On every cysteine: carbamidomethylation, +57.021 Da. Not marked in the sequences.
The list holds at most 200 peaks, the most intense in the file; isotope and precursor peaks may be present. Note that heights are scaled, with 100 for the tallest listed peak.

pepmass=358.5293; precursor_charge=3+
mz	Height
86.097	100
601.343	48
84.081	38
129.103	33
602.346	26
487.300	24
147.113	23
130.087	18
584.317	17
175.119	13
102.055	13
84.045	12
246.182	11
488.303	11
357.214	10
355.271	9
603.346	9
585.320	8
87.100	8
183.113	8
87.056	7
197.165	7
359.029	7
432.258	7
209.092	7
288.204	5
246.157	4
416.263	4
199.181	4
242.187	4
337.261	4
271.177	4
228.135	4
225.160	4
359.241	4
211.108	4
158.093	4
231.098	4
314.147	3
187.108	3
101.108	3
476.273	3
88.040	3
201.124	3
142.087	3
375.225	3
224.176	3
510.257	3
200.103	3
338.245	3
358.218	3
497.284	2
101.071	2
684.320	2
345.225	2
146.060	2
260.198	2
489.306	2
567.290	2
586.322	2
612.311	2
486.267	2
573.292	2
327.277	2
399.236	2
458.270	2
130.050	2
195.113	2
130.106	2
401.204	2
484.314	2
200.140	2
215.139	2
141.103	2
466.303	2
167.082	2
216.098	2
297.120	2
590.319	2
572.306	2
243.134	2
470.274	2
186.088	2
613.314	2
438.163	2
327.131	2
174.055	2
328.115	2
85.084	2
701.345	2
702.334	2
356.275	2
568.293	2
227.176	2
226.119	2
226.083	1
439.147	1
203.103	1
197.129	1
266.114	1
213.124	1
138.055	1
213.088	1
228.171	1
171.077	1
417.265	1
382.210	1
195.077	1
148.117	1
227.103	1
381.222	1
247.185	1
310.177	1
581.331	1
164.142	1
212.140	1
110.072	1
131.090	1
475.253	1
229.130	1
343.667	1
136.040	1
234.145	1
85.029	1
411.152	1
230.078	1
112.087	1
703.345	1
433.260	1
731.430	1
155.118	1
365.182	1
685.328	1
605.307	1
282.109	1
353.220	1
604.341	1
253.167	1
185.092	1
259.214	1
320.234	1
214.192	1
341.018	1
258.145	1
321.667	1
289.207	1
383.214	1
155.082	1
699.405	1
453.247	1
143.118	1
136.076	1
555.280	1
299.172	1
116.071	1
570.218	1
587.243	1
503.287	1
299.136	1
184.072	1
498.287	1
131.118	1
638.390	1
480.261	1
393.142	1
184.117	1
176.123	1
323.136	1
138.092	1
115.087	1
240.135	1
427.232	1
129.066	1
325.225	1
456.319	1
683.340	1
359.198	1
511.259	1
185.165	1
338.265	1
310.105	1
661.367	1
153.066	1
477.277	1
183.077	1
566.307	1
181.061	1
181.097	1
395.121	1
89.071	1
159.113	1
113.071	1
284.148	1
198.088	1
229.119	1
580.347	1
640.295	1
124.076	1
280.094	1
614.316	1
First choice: no peptide assigned

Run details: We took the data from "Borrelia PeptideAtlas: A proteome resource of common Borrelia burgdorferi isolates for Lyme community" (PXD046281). Sample species: Borreliella burgdorferi. Sample conditions: run type: fraction series; strain: B31-5A4; extract: total proteome, high pH reversed-phase fractionation; fraction: fraction 9.